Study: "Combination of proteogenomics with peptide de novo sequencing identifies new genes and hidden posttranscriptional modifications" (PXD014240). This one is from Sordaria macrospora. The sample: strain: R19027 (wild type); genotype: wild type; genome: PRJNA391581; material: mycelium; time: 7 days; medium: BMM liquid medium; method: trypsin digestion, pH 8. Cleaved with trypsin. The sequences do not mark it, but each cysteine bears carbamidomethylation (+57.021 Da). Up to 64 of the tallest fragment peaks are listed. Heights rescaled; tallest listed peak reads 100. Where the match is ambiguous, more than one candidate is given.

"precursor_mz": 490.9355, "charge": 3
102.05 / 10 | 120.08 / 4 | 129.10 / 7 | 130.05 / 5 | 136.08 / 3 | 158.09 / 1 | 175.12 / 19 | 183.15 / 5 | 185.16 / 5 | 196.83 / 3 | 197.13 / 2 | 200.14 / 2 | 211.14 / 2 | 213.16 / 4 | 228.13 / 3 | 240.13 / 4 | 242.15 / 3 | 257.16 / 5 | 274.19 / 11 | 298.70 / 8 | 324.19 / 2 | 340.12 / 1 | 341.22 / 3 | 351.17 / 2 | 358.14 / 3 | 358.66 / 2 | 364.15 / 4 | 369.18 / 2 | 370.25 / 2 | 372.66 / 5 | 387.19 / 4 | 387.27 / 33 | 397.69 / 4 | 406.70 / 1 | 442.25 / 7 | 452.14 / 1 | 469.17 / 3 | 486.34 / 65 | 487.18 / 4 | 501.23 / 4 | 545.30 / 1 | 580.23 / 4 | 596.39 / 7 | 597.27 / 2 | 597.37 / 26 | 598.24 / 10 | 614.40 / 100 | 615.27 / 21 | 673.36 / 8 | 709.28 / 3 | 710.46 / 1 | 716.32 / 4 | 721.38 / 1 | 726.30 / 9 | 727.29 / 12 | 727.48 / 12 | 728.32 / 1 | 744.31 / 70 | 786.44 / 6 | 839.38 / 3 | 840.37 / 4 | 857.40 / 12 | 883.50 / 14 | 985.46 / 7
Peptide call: KEEGGNELQVLVR [99%]
Molecular formula: C62H107N19O22 | Monoisotopic mass: 1469.7838 Da | Precursor error: +0.6 ppm | Cleavages seen: 9 of 12 | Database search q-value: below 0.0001 | From protein: Glycoside hydrolase family 2 protein (SMACR_00262, A0A8S9A1G0) | Observed mass: 1469.785 Da
Ions assigned:
102.05 / 10 "imm(E)" | 120.08 / 4 "?" | 129.10 / 7 "?" | 130.05 / 5 "?" | 136.08 / 3 "?" | 158.09 / 1 "y1-NH3" | 175.12 / 19 "y1" | 183.15 / 5 "?" | 185.16 / 5 "internal-VL-CO" | 196.83 / 3 "?" | 197.13 / 2 "?" | 200.14 / 2 "internal-QV-CO" | 211.14 / 2 "?" | 213.16 / 4 "internal-VL" | 228.13 / 3 "internal-QV" | 240.13 / 4 "b2-H2O" | 242.15 / 3 "internal-LQ" | 257.16 / 5 "y2-NH3" | 274.19 / 11 "y2" | 298.70 / 8 "?" | 324.19 / 2 "?" | 340.12 / 1 "?" | 341.22 / 3 "internal-LQV" | 351.17 / 2 "?" | 358.14 / 3 "internal-EGGN" | 358.66 / 2 "?" | 364.15 / 4 "b7-NH3++" | 369.18 / 2 "b3-H2O" | 370.25 / 2 "y3-NH3" | 372.66 / 5 "b7++" | 387.19 / 4 "b3" | 387.27 / 33 "y3" | 397.69 / 4 "?" | 406.70 / 1 "?" | 442.25 / 7 "?" | 452.14 / 1 "?" | 469.17 / 3 "?" | 486.34 / 65 "y4" | 487.18 / 4 "?" | 501.23 / 4 "b5" | 545.30 / 1 "?" | 580.23 / 4 "?" | 596.39 / 7 "?" | 597.27 / 2 "b6-H2O" | 597.37 / 26 "y5-NH3" | 598.24 / 10 "b6-NH3" | 614.40 / 100 "y5" | 615.27 / 21 "b6" | 673.36 / 8 "?" | 709.28 / 3 "?" | 710.46 / 1 "y6-NH3" | 716.32 / 4 "a7" | 721.38 / 1 "?" | 726.30 / 9 "b7-H2O" | 727.29 / 12 "b7-NH3" | 727.48 / 12 "y6" | 728.32 / 1 "?" | 744.31 / 70 "b7" | 786.44 / 6 "?" | 839.38 / 3 "b8-H2O" | 840.37 / 4 "b8-NH3" | 857.40 / 12 "b8" | 883.50 / 14 "?" | 985.46 / 7 "b9"